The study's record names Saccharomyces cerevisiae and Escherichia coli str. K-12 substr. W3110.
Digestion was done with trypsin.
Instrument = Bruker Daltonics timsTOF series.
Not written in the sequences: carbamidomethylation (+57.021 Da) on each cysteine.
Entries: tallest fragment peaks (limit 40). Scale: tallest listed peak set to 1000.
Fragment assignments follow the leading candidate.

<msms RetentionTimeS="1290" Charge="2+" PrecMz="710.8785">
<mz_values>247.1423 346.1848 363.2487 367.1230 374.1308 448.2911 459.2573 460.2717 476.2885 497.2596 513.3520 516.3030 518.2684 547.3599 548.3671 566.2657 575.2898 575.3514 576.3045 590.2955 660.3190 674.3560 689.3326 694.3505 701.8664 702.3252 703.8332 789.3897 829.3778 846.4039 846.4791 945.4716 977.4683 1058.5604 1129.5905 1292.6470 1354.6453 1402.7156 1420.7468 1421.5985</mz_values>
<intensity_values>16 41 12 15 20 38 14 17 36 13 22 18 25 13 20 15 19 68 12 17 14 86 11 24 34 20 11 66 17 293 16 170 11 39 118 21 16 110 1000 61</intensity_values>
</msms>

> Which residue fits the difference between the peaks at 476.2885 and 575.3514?
The gap is 99.0629, which matches valine (V), residue mass 99.0684.

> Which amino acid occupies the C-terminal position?
R = arginine.

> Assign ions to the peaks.
* 518.2684 = y5
* 575.2898 = y6
* 674.3560 = y7
* 789.3897 = y8
* 846.4039 = y9
* 945.4716 = y10
* 1058.5604 = y11
* 1129.5905 = y12
* 1292.6470 = y13
* 476.2885 = b4
* 575.3514 = b5
* 846.4791 = b8
* 829.3778 = y9-17
* 459.2573 = b4-17
* 448.2911 = a4
* 547.3599 = a5
* 701.8664 = prec-18^2
* 1420.7468 = prec

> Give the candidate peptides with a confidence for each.
KYALVGDVGGTNAR
Match probability: 99%
Close rivals: none close

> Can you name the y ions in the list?
y5, y6, y7, y8, y9, y10, y11, y12 and y13.